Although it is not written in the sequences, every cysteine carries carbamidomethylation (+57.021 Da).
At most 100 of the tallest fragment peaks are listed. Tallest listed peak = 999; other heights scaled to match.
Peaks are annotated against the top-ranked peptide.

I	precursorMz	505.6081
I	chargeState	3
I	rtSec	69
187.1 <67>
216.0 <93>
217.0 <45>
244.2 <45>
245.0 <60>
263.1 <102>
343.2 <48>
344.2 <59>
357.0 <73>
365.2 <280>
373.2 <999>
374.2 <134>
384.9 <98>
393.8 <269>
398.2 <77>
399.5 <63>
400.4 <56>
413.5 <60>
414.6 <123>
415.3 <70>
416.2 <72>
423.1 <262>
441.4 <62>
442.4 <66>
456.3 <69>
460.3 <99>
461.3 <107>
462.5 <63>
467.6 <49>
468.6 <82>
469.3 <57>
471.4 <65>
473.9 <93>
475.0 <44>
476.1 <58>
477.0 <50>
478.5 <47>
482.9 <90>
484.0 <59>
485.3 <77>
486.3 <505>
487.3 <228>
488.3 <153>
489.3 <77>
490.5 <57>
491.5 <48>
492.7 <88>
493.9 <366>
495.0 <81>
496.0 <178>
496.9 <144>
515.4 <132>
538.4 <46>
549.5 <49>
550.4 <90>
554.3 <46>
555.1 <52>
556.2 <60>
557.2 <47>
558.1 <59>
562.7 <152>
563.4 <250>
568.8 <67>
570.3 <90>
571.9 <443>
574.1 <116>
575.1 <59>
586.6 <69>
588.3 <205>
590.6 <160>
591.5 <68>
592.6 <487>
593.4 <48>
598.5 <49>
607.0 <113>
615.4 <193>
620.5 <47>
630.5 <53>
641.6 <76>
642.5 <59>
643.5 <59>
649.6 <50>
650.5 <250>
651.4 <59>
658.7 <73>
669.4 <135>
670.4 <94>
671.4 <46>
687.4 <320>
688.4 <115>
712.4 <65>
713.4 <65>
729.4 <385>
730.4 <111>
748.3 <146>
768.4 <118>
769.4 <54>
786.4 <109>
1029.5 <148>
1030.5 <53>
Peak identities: 373.2 y3+ | 486.3 y4+ | 615.4 y5+ | 729.4 y6+ | 365.2 y6++ | 414.6 y7++ | 471.4 y8++ | 550.4 y10++ | 607.0 y11++ | 650.5 y12++ | 216.0 b2+ | 416.2 b4+ | 687.4 b7+ | 344.2 b7++ | 786.4 b8+ | 393.8 b8++ | 1029.5 b10+ | 515.4 b10++ | 571.9 b11++ | 469.3 y4-NH3+ | 712.4 y6-NH3+ | 398.2 b4-H2O+ | 485.3 b5-H2O+ | 669.4 b7-H2O+ | 768.4 b8-H2O+ | 384.9 b8-H2O++ | 374.2 y3+ M+1 | 688.4 b7+ M+1 | 730.4 y6+ M+1 | 769.4 b8-H2O+ M+1 | 1030.5 b10+ M+1
Assignment: NTSISALVNELPTR 0.99
Mods: none
Calculated mass: 1513.8100 Da
Error: -5.0 ppm
Matched intensity: 47%
Cleavages seen: 9 of 13
Precursor neutral mass: 1513.802 Da
Residues the ladder does not order: N1-T2, S5-A6, P12-R14

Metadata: Proteolysis: trypsin. The spectra were recorded on LTQ Orbitrap Velos. Fragments were measured at unit resolution, so match them within 0.5 m/z.